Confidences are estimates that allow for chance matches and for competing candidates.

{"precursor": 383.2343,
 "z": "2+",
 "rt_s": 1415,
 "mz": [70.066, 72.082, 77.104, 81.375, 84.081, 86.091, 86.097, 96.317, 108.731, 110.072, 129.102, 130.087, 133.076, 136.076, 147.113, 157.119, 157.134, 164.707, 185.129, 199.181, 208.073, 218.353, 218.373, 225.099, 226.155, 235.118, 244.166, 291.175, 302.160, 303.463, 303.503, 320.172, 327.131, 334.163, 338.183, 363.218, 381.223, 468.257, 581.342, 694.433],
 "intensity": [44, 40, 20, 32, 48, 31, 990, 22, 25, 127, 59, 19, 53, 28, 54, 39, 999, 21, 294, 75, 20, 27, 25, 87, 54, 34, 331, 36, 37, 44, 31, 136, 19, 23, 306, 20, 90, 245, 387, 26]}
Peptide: ALISHPK
Posterior probability: 0.99
Monoisotopic mass: 764.4545 Da | Error: -0.6 ppm | Precursor neutral mass: 764.454 Da | Stretches of unproven order: none
Annotated peaks: immonium P = 70.066, immonium K-NH3 = 84.081, immonium L/I = 86.097, immonium H = 110.072, y1-H2O = 129.102, y1-NH3 = 130.087, y1 = 147.113, a2 = 157.134, b2 = 185.129, int. SH = 225.099, y2-H2O = 226.155, int. HP = 235.118, y2 = 244.166, y5(2+) = 291.175, int. ISH-H2O = 320.172, int. ISH = 338.183, y3 = 381.223, y4 = 468.257, y5 = 581.342, y6 = 694.433

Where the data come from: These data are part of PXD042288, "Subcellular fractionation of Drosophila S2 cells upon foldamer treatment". organism=Drosophila melanogaster. Recorded for this sample: material: cultured cells; medium: Schneider's Drosophila medium; time: 48 h. Proteolysis: trypsin. Which instrument and fragmentation? Q Exactive HF and HCD.